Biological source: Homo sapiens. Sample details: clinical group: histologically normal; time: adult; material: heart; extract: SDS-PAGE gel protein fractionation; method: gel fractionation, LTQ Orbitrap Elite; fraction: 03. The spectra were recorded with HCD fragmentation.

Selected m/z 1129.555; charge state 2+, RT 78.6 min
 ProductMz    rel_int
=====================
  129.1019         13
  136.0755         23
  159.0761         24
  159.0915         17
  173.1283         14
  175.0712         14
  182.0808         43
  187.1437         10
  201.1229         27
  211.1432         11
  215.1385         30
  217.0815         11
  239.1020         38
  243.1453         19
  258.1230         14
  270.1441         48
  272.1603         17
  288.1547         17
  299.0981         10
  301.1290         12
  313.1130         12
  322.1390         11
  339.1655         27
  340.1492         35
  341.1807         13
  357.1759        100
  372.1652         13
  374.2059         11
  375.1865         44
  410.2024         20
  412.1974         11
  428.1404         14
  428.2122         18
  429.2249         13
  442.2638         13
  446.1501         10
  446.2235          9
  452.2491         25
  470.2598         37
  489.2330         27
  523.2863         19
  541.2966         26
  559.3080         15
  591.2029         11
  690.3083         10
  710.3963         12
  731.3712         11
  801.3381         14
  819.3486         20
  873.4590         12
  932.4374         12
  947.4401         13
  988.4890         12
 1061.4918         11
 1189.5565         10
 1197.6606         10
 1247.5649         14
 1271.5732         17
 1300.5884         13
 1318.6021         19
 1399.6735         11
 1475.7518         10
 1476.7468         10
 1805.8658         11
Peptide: SSISIAWNKPIYDGGSEITGY 99%
Mods: none
Elemental formula: C102H152N24O34
Calculated monoisotopic mass: 2257.0903 Da
Source protein: Titin (TTN, Q8WZ42)
Position in protein: 22697-22717
Residues whose order the peaks leave open: I5-A6, W7-N8, P10-I11, Y12-D13, G14-E17
Ion assignments: 136.0755 (imm(Y)), 159.0761 (internal TG), 159.0915 (imm(W)), 173.1283 (internal SI-28), 175.0712 (b2), 182.0808 (y1), 187.1437 (internal IT-28), 201.1229 (internal SI), 211.1432 (internal PI), 215.1385 (internal IT), 217.0815 (internal SE), 239.1020 (y2), 243.1453 (internal NK), 258.1230 (internal AW), 270.1441 (b3-18), 272.1603 (internal SIA), 288.1547 (b3), 301.1290 (internal WN), 322.1390 (y3-18), 340.1492 (y3), 357.1759 (b4-18), 372.1652 (internal AWN), 374.2059 (internal PIY), 375.1865 (b4), 429.2249 (internal WNK), 470.2598 (b5-18), 489.2330 (internal PIYD), 541.2966 (b6-18), 559.3080 (b6), 1197.6606 (b11), 1271.5732 (y12), 1399.6735 (y13), 1475.7518 (b13), 1476.7468 (b13 13C), 1805.8658 (b17)